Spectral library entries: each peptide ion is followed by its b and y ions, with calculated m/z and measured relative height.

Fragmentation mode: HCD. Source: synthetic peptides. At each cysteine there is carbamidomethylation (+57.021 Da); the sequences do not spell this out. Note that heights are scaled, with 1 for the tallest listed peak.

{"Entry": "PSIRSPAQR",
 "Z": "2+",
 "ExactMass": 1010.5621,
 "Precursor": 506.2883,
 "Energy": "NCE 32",
 "ms2": {"175.12": [1.000, "y1"],"185.09": [0.238, "b2"],"355.20": [0.048, "b7++"],"357.70": [0.076, "y6++"],"414.25": [0.190, "y7++"],"419.23": [0.101, "b8++"],"454.28": [0.175, "b4"],"457.76": [0.124, "y8++"],"471.27": [0.283, "y4"],"541.31": [0.181, "b5"],"558.30": [0.439, "y5"],"709.40": [0.252, "b7"],"837.46": [0.700, "b8"]}}

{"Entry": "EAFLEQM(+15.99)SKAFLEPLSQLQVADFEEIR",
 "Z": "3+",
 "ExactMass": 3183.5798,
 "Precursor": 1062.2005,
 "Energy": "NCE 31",
 "ms2": {"175.12": [0.264, "y1"],"201.09": [0.232, "b2"],"288.20": [0.329, "y2"],"348.16": [0.353, "b3"],"417.25": [0.181, "y3"],"440.21": [0.033, "y7++"],"461.24": [0.151, "b4"],"540.76": [0.027, "b9++"],"546.29": [0.132, "y4"],"553.78": [0.014, "y9++"],"576.27": [0.118, "b10++"],"590.28": [0.089, "b5"],"649.81": [0.023, "b11++"],"693.36": [0.556, "y5"],"706.35": [0.020, "b12++"],"717.86": [0.022, "y12++"],"718.34": [0.079, "b6"],"770.87": [0.036, "b13++"],"774.41": [0.016, "y13++"],"808.38": [0.408, "y6"],"819.40": [0.045, "b14++"],"822.93": [0.214, "y14++"],"865.38": [0.096, "b7"],"879.42": [1.000, "y7"],"887.45": [0.048, "y15++"],"978.49": [0.697, "y8"],"1080.50": [0.088, "b9"],"1106.55": [0.784, "y9"],"1151.54": [0.145, "b10"],"1219.63": [0.476, "y10"],"1298.61": [0.130, "b11"],"1347.69": [0.186, "y11"],"1384.68": [0.023, "b24++"],"1411.69": [0.093, "b12"],"1434.72": [0.251, "y12"],"1540.74": [0.247, "b13"],"1547.81": [0.047, "y13"],"1644.86": [0.189, "y14"],"1773.90": [0.036, "y15"]}}

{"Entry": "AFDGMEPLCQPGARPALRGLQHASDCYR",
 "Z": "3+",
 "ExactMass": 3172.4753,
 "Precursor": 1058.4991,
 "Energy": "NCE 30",
 "ms2": {"175.12": [0.345, "y1"],"219.11": [0.147, "b2"],"334.14": [0.082, "b3"],"338.18": [0.054, "y2"],"391.16": [0.154, "b4"],"498.21": [1.000, "y3"],"681.82": [0.066, "y11++"],"771.31": [0.102, "y6"],"822.41": [0.254, "y14++"],"908.37": [0.058, "y7"],"984.48": [0.103, "b18++"],"1012.99": [0.126, "b19++"],"1013.01": [0.126, "y18++"],"1021.41": [0.053, "b9"],"1149.51": [0.150, "y9"],"1206.53": [0.090, "y10"],"1262.13": [0.155, "y22++"],"1338.64": [0.532, "b25++"],"1478.19": [0.059, "y26++"]}}

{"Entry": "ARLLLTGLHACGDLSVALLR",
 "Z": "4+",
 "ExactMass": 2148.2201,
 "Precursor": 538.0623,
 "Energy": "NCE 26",
 "ms2": {"175.12": [0.070, "y1"],"201.15": [0.012, "y3++"],"236.67": [0.023, "y4++"],"286.20": [0.062, "y5++"],"288.20": [0.166, "y2"],"329.72": [0.014, "y6++"],"401.29": [0.345, "y3"],"454.31": [0.015, "b4"],"460.25": [0.021, "b13+++"],"472.32": [1.000, "y4"],"488.31": [0.019, "b9++"],"526.95": [0.095, "b15+++"],"567.40": [0.018, "b5"],"571.39": [0.280, "y5"],"603.84": [0.050, "b11++"],"632.35": [0.021, "b12++"],"658.42": [0.190, "y6"],"689.87": [0.762, "b13++"],"746.41": [0.342, "b14++"],"789.92": [0.468, "b15++"],"839.46": [0.059, "b16++"],"874.98": [0.042, "b17++"]}}

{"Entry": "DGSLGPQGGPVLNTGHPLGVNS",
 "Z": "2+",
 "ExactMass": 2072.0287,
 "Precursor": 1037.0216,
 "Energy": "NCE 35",
 "ms2": {"173.06": [0.070, "b2"],"220.09": [0.126, "y2"],"260.09": [0.448, "b3"],"319.16": [0.015, "y3"],"373.17": [0.047, "b4"],"376.18": [0.044, "y4"],"430.19": [0.146, "b5"],"489.27": [0.032, "y5"],"527.25": [0.014, "b6"],"586.32": [1.000, "y6"],"652.85": [0.030, "y13++"],"655.30": [0.062, "b7"],"681.36": [0.018, "y14++"],"712.33": [0.080, "b8"],"723.38": [0.148, "y7"],"769.35": [0.054, "b9"],"773.90": [0.016, "y16++"],"780.40": [0.181, "y8"],"822.43": [0.328, "y17++"],"850.94": [0.188, "y18++"],"881.45": [0.190, "y9"],"907.48": [0.036, "y19++"],"965.47": [0.037, "b11"],"995.49": [0.325, "y10"],"1108.57": [0.295, "y11"],"1207.64": [0.031, "y12"],"1304.70": [0.281, "y13"],"1361.72": [0.147, "y14"],"1418.74": [0.207, "y15"],"1643.85": [0.025, "y17"]}}

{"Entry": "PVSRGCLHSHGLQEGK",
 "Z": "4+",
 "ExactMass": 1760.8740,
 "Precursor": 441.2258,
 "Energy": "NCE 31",
 "ms2": {"147.11": [0.151, "y1"],"197.13": [0.067, "b2"],"204.13": [0.438, "y2"],"329.16": [0.020, "b6++"],"333.18": [0.107, "y3"],"369.20": [0.028, "y10+++"],"377.85": [0.087, "b10+++"],"384.70": [0.184, "y7++"],"396.86": [0.187, "b11+++"],"428.22": [0.167, "y8++"],"434.56": [0.074, "b12+++"],"441.55": [0.025, "y12+++"],"454.23": [0.213, "b8++"],"461.24": [0.101, "y4"],"477.24": [0.143, "b13+++"],"497.75": [0.093, "b9++"],"520.26": [0.027, "b14+++"],"522.59": [0.729, "y14+++"],"539.26": [0.154, "b15+++"],"555.61": [1.000, "y15+++"],"566.28": [0.048, "b10++"],"574.32": [0.073, "y5"],"594.79": [0.265, "b11++"],"631.34": [0.415, "y6"],"651.33": [0.257, "b12++"],"657.31": [0.022, "b6"],"715.36": [0.134, "b13++"],"768.40": [0.132, "y7"],"770.40": [0.108, "b7"],"855.43": [0.078, "y8"],"907.46": [0.025, "b8"],"994.49": [0.018, "b9"]}}